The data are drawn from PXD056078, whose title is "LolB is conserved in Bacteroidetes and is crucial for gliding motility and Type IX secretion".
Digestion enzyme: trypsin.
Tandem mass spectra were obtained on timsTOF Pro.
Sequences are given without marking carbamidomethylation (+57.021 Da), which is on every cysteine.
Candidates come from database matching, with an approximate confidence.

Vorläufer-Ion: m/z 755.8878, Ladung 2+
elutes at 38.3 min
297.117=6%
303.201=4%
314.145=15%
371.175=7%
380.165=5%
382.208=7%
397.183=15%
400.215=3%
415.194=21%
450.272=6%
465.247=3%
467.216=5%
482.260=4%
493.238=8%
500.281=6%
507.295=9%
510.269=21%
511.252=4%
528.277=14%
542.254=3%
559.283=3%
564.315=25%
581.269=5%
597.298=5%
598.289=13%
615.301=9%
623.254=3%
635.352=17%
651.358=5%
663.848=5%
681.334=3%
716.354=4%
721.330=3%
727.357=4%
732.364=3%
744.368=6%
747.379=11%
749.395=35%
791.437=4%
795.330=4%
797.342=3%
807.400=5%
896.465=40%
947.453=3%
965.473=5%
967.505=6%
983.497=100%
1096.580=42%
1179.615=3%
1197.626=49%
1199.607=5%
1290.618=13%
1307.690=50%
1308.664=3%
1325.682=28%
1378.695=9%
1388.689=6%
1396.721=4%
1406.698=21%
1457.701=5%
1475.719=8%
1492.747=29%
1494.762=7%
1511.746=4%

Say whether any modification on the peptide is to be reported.
No modifications to list.

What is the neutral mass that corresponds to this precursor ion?
1509.761 Da, found by subtracting 1.00728 from the m/z and multiplying the difference by 2.

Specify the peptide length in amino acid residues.
It contains 15 residues.

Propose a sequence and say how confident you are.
{"NAQTLSFNAGGFGVK": "99%"}

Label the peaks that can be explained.
- y10, 983.497
- y13-H2O, 1307.690
- y12, 1197.626
- y11, 1096.580
- y9, 896.465
- y8, 749.395
- y13, 1325.682
- y6, 564.315
- b5-H2O, 510.269
- b4, 415.194
- y7, 635.352
- b4-H2O, 397.183
- b3, 314.145
- b5, 528.277
- b6-NH3, 598.289
- parent-NH3++, 747.379
- y5, 507.295
- a5, 500.281
- y4, 450.272
- b3-NH3, 297.117
- b7-H2O, 744.368
- b6-H2O, 597.298
- y14, 1396.721
- y3, 303.201
- b5-NH3, 511.252
- y13-NH3, 1308.664
- y8-NH3, 732.364
- y12-H2O, 1179.615
- b9, 947.453

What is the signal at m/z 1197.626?
m/z: 1197.626 | Ion: y12 | Description: the last 12 residues (TLSFNAGGFGVK), charge 1+

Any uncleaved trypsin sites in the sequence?
No, none.

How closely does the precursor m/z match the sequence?
That is an error of +2.3 ppm, since the calculated m/z is 755.8861.

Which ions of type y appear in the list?
y3, y4, y5, y6, y7, y8, y9, y10, y11, y12, y13 and y14.